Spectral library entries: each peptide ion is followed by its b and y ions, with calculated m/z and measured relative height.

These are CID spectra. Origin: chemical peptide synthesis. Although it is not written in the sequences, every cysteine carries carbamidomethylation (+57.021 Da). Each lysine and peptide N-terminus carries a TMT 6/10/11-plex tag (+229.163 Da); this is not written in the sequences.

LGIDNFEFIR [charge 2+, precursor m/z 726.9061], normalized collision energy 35
288.203=0.01(y2)  343.254=0.15(b1)  400.276=0.12(b2)  435.271=0.26(y3)  513.360=0.12(b3)
564.314=0.03(y4)  628.387=0.98(b4)  711.382=0.04(y5)  742.430=0.13(b5)  825.425=1.00(y6)
889.498=0.10(b6)  940.452=0.16(y7)  1018.541=0.49(b7)  1053.536=0.06(y8)  1110.558=0.43(y9)
1165.609=0.25(b8)  1278.693=0.19(b9)

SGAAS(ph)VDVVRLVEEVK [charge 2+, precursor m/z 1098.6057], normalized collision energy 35
374.224=0.01(b2)  376.276=0.30(y1)  445.261=0.05(b3)  475.344=0.07(y2)  516.298=0.06(b4)
600.879=0.04(y8^2)  604.387=0.14(y3)  626.318=0.02(b10^2)  650.414=0.03(y9^2)  683.296=0.02(b5)
707.927=0.04(y10^2)  732.395=0.05(b12^2)  733.429=0.12(y4)  757.461=0.07(y11^2)  782.365=0.05(b6)
832.498=0.06(y5)  840.960=0.09(y12^2)  861.437=0.10(b14^2)  876.479=0.05(y13^2)  897.392=0.18(b7)
910.971=0.16(b15^2)  911.997=1.00(y14^2)  940.508=0.07(y15^2)  945.582=0.09(y6)  996.460=0.53(b8)
1200.751=0.10(y8)  1251.630=0.06(b10)  1299.820=0.13(y9)  1364.714=0.04(b11)  1414.847=0.06(y10)
1463.782=0.03(b12)  1513.915=0.10(y11)  1592.825=0.01(b13)  1680.913=0.01(y12)  1721.867=0.01(b14)
1820.936=0.01(b15)  1822.988=0.07(y14)

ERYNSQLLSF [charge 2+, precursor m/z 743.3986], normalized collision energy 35
253.118=0.04(y2)  359.213=0.02(b1)  440.230=0.02(b5^2)  504.259=0.32(b6^2)  515.314=0.02(b2)
560.801=0.72(b7^2)  607.345=0.01(y5)  617.343=1.00(b8^2)  660.859=0.61(b9^2)  678.377=0.01(b3)
792.420=0.03(b4)  879.452=0.03(b5)  1007.511=0.08(b6)  1120.595=0.14(b7)  1127.584=0.03(y9)
1233.679=0.09(b8)

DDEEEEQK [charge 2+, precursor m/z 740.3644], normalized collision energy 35
345.197=0.27(b1)  376.276=0.28(y1)  446.235=0.01(y5^2)  460.224=0.90(b2)  504.334=0.48(y2)
568.269=0.03(y7^2)  589.267=0.19(b3)  633.377=0.41(y3)  718.309=1.00(b4)  762.419=0.29(y4)
847.352=0.37(b5)  891.462=0.34(y5)  976.394=0.65(b6)  1020.505=0.80(y6)  1104.453=0.19(b7)
1135.532=0.36(y7)

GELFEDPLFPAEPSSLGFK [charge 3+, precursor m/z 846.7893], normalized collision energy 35
376.276=0.11(y1)  416.234=0.01(b2)  482.787=0.18(y7^2)  523.344=0.13(y2)  529.318=0.01(b3)
547.308=0.04(y8^2)  580.366=0.50(y3)  582.827=0.02(y9^2)  631.353=1.00(y10^2)  676.387=0.03(b4)
693.450=0.07(y4)  704.887=0.24(y11^2)  780.482=0.05(y5)  805.429=0.05(b5)  809.956=0.07(y13^2)
867.514=0.03(y6)  920.456=0.13(b6)  964.567=0.62(y7)  1093.609=0.04(y8)  1130.593=0.24(b8)
1164.646=0.01(y9)  1261.699=0.26(y10)  1277.661=0.88(b9)  1445.751=0.02(b11)  1574.794=0.11(b12)

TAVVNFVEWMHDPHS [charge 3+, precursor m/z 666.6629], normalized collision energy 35
243.109=0.01(y2)  340.162=0.10(y3)  455.188=0.01(y4)  501.323=0.02(b3)  592.247=0.03(y5)
600.392=0.04(b4)  642.777=0.02(y10^2)  699.798=0.01(y11^2)  714.435=0.05(b5)  723.288=0.02(y6)
772.400=0.02(b11^2)  829.914=1.00(b12^2)  861.503=0.04(b6)  878.440=0.02(b13^2)  909.367=0.02(y7)
960.572=0.02(b7)  1038.410=0.02(y8)  1089.614=0.04(b8)  1275.693=0.01(b9)  1406.734=0.01(b10)

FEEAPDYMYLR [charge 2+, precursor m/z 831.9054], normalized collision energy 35
377.239=0.08(b1)  451.266=0.01(y3)  506.281=0.17(b2)  582.307=0.02(y4)  635.324=0.32(b3)
706.361=0.25(b4)  745.370=1.00(y5)  803.414=0.02(b5)  860.397=0.02(y6)  918.441=0.78(b6)
957.450=0.18(y7)  1028.487=0.23(y8)  1081.504=0.10(b7)  1157.530=0.13(y9)  1212.544=0.11(b8)
1286.572=0.10(y10)  1375.608=0.06(b9)  1488.692=0.05(b10)

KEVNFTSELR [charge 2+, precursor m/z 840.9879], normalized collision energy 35
288.203=0.34(y2)  417.246=0.03(y3)  504.278=0.03(y4)  538.829=0.11(b5^2)  587.428=0.35(b1)
589.353=0.21(b6^2)  605.325=0.08(y5)  632.869=0.17(b7^2)  697.390=1.00(b8^2)  716.471=0.41(b2)
752.394=0.12(y6)  753.932=0.48(b9^2)  815.539=0.15(b3)  866.437=0.13(y7)  929.582=0.18(b4)
965.505=0.43(y8)  1076.651=0.16(b5)  1094.548=0.39(y9)  1177.698=0.10(b6)  1264.730=0.05(b7)
1393.773=0.72(b8)  1506.857=0.35(b9)

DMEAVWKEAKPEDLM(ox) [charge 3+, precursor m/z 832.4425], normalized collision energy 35
345.197=0.50(b1)  605.280=0.33(b3)  620.260=0.33(y5)  659.865=0.33(b7^2)  676.317=0.17(b4)
724.386=0.67(b8^2)  759.905=0.33(b9^2)  767.931=0.50(y9^2)  775.386=0.33(b5)  860.971=0.33(y10^2)
938.534=1.00(b10^2)  1076.065=0.50(y14^2)

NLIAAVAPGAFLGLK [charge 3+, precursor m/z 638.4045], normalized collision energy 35
344.213=0.02(b1)  376.276=1.00(y1)  467.800=0.02(y7^2)  489.360=0.52(y2)  516.326=0.31(y8^2)
546.381=0.98(y3)  551.845=0.06(y9^2)  570.381=0.09(b3)  641.418=0.02(b4)  659.465=0.12(y4)
672.416=0.02(y12^2)  712.456=0.80(b5)  728.958=0.03(y13^2)  785.500=0.03(y14^2)  806.534=0.11(y5)
811.524=0.25(b6)  877.571=0.05(y6)  882.561=0.56(b7)  934.592=0.02(y7)  1031.645=0.17(y8)
1107.672=0.02(b10)

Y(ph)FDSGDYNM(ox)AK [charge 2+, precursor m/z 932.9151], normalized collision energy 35
376.276=0.14(y1)  447.313=0.08(y2)  473.200=0.08(b1)  594.348=0.04(y3)  620.268=0.03(b2)
708.391=0.05(y4)  735.295=1.00(b3)  822.327=0.10(b4)  871.455=0.56(y5)  879.349=0.09(b5)
986.481=0.02(y6)  994.376=0.86(b6)  1043.503=0.04(y7)  1130.535=0.63(y8)  1157.439=0.09(b7)
1245.562=0.05(y9)  1271.482=0.09(b8)  1392.630=0.07(y10)  1418.517=0.03(b9)  1489.554=0.07(b10)